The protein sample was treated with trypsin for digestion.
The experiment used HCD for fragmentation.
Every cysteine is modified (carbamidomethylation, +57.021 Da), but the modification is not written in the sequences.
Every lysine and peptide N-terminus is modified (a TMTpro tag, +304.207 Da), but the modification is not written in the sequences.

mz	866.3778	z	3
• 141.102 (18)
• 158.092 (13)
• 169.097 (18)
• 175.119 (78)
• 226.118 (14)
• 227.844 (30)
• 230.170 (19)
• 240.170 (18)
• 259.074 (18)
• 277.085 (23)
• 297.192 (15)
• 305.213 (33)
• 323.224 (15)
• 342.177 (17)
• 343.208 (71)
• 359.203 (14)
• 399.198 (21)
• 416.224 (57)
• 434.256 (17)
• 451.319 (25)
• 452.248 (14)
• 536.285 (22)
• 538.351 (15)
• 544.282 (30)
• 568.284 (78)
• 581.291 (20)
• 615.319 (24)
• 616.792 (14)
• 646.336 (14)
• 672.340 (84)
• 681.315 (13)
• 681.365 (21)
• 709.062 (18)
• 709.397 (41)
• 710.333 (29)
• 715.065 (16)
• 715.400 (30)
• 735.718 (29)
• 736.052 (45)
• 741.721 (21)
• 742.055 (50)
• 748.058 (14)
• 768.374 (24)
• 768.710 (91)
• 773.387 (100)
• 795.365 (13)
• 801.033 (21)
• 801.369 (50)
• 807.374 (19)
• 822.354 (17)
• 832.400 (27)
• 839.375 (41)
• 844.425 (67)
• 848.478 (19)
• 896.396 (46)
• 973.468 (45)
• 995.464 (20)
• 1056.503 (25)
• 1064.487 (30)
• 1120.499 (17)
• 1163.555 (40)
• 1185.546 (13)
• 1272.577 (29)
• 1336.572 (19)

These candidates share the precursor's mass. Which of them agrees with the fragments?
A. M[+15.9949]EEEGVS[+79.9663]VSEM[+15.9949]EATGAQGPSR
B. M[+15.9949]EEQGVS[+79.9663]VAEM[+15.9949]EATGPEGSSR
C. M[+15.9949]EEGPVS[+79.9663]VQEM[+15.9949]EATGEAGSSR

The answer is A. Totals of matched b and y ions: 17 for A, 4 for B and 4 for C.

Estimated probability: 98%
Matched peaks:
mz,ion
175.119,y1
359.203,y3
416.224,y4
544.282,y5
615.319,y6
672.340,y7
773.387,y8
844.425,y9
973.468,y10
1120.499,y11
1336.572,y13
452.248,b1
581.291,b2
710.333,b3
839.375,b4
896.396,b5
995.464,b6
158.092,y1-NH3
342.177,y3-NH3
399.198,y4-NH3
1056.503,y11-CH4SO
1185.546,y12-CH4SO
1272.577,y13-CH4SO
646.336,b3-CH4SO
832.400,b5-CH4SO
1064.487,b7-H3PO4
1163.555,b8-H3PO4
259.074,int. EM[+15.9949]-H2O
277.085,int. EM[+15.9949]
305.213,intact tag